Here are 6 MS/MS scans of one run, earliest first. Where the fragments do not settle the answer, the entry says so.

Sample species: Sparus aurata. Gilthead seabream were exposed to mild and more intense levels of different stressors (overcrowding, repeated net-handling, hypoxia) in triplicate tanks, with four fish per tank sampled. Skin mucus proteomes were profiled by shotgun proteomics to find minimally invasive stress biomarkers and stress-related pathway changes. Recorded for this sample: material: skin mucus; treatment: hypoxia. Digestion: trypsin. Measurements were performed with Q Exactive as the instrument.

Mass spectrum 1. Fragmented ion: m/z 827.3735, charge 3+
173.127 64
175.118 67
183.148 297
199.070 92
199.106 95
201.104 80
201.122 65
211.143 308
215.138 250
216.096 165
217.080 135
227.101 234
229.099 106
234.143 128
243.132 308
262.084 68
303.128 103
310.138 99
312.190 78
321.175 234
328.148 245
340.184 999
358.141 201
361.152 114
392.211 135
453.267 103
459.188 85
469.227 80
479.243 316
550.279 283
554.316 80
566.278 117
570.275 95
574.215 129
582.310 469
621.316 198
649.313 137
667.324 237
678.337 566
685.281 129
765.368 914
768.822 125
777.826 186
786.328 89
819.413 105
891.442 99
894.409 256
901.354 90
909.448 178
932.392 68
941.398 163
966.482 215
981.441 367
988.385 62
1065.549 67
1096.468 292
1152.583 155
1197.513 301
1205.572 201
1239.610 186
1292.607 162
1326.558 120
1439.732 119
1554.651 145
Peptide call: LEPLEPETPM[Oxidation]ETDSESGAASASSK picked at isotope +1 [0.99]
Peaks accounted for:
int PL-CO 183.148
int TD-H2O 199.070
int TP 199.106
int PL 211.143
a2 215.138
int SGA 216.096
int TD 217.080
int EP 227.101
y2 234.143
b2 243.132
int PET-H2O 310.138
a3 312.190
y3 321.175
int PET 328.148
b3 340.184
y4 392.211
b4 453.267
int EPLE 469.227
y5 479.243
y6 550.279
a5 554.316
int PLEPE 566.278
b5 582.310
y7 621.316
int PLEPET 667.324
y8 678.337
y9 765.368
b8-H2O 891.442
y10 894.409
b8 909.448
y11 981.441
y12 1096.468
y13 1197.513
y14 1326.558

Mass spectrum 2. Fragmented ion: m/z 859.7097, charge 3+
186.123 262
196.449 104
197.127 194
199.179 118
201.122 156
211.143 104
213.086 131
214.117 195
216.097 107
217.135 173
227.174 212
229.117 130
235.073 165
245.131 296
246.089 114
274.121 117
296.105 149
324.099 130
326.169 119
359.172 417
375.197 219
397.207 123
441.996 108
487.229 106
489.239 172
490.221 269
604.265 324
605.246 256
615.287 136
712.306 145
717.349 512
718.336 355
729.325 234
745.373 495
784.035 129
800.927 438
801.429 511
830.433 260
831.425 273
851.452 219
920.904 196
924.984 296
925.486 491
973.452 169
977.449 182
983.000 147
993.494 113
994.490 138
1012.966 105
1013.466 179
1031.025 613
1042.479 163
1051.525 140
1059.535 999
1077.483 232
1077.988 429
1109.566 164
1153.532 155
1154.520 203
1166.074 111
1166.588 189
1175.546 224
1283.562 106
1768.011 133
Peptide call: NPFQQNMLSM[Oxidation]SEC[Carbamidomethyl]YILDN[Deamidated]GGNK [0.55] or NPFQQNMLSM[Oxidation]SEC[Carbamidomethyl]YILDNGGNK picked at isotope +1 [0.10]
Peaks accounted for (top candidate):
b3 359.172
y4 375.197
b4 487.229
y9-NH3^2 489.239
y5 490.221
y6 605.246
b5 615.287
b6-NH3 712.306
y7 718.336
b6 729.325
y8 831.425
b8 973.452
y9-NH3 977.449
y9 994.490
b9-H2O 1042.479
y10 1154.520
y11 1283.562

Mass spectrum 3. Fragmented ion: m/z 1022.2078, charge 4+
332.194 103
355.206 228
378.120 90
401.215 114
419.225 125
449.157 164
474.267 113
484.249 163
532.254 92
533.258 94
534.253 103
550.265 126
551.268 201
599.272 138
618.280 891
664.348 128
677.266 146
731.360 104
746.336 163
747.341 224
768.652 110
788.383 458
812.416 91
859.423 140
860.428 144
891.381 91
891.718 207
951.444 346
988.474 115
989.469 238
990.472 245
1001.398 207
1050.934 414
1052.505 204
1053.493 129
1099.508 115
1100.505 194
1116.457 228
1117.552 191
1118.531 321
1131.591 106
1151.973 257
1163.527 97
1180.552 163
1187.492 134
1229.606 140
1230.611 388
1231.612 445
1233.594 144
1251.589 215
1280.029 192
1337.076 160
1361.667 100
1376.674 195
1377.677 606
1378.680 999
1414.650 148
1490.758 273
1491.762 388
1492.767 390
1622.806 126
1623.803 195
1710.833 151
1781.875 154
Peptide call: C[Pyro-carbamidomethyl]PHALDFSTSNELHMDYVMAAANLYAQTYGLPGSSDR [0.40]
Peaks accounted for:
b3 378.120
b4 449.157
y6 618.280
b6 677.266
y7 731.360
y8 788.383
b24^3 891.381
b24^3+i 891.718
y9 951.444
b17^2 1001.398
b18^2 1050.934
b19^2 1116.457
b20^2 1151.973
y11-NH3 1163.527
y11 1180.552
b21^2 1187.492
y12 1251.589
b23^2 1280.029
y13 1414.650

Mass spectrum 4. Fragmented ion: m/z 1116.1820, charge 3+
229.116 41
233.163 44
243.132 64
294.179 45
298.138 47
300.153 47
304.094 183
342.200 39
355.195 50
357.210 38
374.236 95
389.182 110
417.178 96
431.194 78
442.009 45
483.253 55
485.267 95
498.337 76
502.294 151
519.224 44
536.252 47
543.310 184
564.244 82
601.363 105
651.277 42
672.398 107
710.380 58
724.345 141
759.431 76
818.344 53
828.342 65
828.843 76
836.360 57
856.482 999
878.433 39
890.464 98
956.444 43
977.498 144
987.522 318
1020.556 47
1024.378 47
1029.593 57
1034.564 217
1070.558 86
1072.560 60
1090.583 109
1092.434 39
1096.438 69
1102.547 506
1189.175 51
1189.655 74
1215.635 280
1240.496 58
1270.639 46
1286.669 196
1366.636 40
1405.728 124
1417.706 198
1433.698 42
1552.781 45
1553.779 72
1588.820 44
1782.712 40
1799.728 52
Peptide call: GMDIFSGQMEGSMGNLSGIM[Oxidation]ALDMPSAVQNLK picked at isotope +1 [0.70] or GMDIFSGQMEGSM[Oxidation]GNLSGIMALDMPSAVQNLK picked at isotope +1 [0.25]
Peaks accounted for (top candidate):
int DI 229.116
int ALD 300.153
b3 304.094
int PSAV 355.195
y3-NH3 357.210
y3 374.236
a4 389.182
b4 417.178
int ALDM 431.194
int PSAVQ 483.253
y4-NH3 485.267
y4 502.294
a5 536.252
b5 564.244
y5 601.363
b6 651.277
y6 672.398
y7 759.431
b8-H2O 818.344
b8 836.360
y8 856.482
y9 987.522
b10 1096.438
y10 1102.547
y11 1215.635
b12 1240.496
y12 1286.669
y13 1433.698
b18-NH3 1782.712
b18 1799.728

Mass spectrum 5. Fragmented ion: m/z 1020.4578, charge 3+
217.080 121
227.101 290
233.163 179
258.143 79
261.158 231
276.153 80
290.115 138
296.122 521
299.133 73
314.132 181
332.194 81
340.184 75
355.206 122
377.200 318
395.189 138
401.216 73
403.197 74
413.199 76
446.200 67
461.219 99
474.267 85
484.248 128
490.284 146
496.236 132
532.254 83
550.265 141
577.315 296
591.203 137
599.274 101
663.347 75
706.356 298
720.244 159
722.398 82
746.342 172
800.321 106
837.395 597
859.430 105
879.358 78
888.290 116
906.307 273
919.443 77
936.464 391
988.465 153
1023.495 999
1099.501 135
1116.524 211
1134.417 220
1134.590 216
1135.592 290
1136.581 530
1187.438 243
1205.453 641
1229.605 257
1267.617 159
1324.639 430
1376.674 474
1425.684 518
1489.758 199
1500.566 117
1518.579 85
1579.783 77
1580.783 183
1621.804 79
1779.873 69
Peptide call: TDMGGEEGEIDAP[Oxidation]ESVTGMLSVMESLTEK picked at isotope +1 [0.95]
Peaks accounted for:
b2 217.080
y2-H2O 258.143
y2 276.153
int TGM 290.115
int AP[Oxidation]E-H2O 296.122
int AP[Oxidation]E 314.132
y3 377.200
int TGML 403.197
int IDAP[Oxidation] 413.199
y4 490.284
y5 577.315
b6 591.203
y6 706.356
b7 720.244
y7 837.395
b9-H2O 888.290
b9 906.307
y8-NH3 919.443
y8 936.464
y9 1023.495
b11 1134.417
y10 1136.581
b12-H2O 1187.438
b12 1205.453
y11 1267.617
y12 1324.639
y13 1425.684

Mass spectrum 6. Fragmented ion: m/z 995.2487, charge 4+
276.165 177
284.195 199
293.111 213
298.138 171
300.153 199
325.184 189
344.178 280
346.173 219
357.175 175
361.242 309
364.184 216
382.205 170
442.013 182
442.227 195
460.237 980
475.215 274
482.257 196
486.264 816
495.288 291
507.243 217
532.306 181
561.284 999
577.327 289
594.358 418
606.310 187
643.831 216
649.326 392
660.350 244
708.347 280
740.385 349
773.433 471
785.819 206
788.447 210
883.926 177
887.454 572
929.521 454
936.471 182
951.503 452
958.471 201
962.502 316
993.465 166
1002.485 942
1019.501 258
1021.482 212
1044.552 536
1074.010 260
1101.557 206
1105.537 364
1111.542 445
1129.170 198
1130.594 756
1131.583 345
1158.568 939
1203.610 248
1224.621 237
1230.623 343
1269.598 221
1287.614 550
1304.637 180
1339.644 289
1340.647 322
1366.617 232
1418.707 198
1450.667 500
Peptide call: VYTELPEINLDVPHAHSIMETFVDLC[Carbamidomethyl]YQEAVITK picked at isotope +3 [0.90]
Peaks accounted for:
b3-H2O 346.173
y3 361.242
b3 364.184
b4-H2O 475.215
b5 606.310
y7 788.447
y8 951.503
b17^2 958.471
y17-H2O^2 1021.482
y18^2 1074.010
y9 1111.542
y10 1224.621
y11 1339.644
y11+i 1340.647